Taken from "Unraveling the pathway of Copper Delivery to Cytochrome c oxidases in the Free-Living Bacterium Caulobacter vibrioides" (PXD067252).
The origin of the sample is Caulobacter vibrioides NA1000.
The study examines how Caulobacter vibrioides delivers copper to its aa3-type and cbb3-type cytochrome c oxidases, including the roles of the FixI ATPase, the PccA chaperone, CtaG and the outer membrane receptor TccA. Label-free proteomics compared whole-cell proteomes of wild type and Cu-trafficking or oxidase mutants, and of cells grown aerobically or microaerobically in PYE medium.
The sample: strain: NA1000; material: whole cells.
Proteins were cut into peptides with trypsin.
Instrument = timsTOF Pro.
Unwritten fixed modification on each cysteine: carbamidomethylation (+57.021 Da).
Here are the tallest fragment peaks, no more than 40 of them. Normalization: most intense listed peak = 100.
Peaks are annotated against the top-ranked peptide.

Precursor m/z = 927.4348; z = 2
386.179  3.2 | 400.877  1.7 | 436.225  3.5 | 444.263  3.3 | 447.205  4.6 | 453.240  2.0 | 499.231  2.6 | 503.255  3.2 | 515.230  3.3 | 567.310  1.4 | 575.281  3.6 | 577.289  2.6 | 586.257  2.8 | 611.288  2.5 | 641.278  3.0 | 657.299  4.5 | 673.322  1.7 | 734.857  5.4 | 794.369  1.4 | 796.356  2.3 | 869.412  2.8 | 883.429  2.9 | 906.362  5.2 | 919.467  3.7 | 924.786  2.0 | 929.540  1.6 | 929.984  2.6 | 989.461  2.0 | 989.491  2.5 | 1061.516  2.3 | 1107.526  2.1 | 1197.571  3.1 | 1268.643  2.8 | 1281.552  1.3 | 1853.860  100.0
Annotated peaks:
parent 1853.860
b6 657.299
y4 444.263
b4 515.230
y11 1197.571
b5 586.257
b10 1107.526
y9 989.461
b7 794.369
Ranking: {"EWAQAAHAELGDMPATR": "90%"}
PTMs: none
Calculated monoisotopic mass: 1852.8526 Da
Precursor mass error: +1.3 ppm
Share of listed intensity explained: 63%
From protein: Transmembrane protein (CCNA_03286, A0A0H3CCR4)
Residues: 64-80
Observed mass: 1852.855 Da
Order not shown by the fragments: E1-Q4, E9-L10, G11-M13, P14-R17